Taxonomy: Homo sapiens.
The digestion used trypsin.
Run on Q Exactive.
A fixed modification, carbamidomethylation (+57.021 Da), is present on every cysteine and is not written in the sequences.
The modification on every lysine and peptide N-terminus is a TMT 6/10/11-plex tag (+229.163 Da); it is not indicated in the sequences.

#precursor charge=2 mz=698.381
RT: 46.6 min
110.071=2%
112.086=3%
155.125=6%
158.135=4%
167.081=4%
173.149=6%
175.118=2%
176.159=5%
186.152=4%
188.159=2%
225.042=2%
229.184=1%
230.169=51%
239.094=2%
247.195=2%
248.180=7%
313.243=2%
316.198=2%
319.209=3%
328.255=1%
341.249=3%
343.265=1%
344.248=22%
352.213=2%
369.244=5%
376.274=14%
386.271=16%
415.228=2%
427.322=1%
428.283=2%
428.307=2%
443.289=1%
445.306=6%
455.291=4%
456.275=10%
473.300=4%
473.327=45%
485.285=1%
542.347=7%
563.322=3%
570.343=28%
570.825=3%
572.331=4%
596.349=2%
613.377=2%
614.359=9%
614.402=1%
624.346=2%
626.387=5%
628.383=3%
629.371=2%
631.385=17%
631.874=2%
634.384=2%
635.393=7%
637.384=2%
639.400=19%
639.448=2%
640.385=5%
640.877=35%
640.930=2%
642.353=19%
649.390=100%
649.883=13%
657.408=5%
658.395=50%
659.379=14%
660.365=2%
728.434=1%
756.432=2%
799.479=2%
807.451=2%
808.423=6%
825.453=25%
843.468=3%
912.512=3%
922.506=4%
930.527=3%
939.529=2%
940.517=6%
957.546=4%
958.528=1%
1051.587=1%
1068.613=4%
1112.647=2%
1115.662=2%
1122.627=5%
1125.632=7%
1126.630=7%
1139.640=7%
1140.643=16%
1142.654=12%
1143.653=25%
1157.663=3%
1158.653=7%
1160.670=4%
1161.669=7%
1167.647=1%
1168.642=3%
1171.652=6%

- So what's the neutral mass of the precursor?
  1394.747 Da = 2 × (m/z − 1.00728).

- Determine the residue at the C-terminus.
  Lysine, symbol K.

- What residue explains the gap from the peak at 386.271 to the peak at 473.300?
  Subtraction gives 87.029, which matches the residue mass of serine (S) (87.032).

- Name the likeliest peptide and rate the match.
  RSWPS(ph)PK, probability 99%

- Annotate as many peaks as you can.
  112.086  imm R-NH3
230.169  whole tag
376.274  y1
386.271  b1
445.306  a2
455.291  b2-H2O
456.275  b2-NH3
473.300  b2
473.327  y2
542.347  y3-H3PO4
631.385  a3
639.400  y4-H3PO4
642.353  b3-NH3
649.390  precursor-H3PO4²⁺
659.379  b3
728.434  a4
756.432  b4
825.453  b5-H3PO4
912.512  y6-H3PO4
922.506  b6-H3PO4

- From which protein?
  Protein PRRC2A (PRRC2A, P48634), residues 1431 to 1437.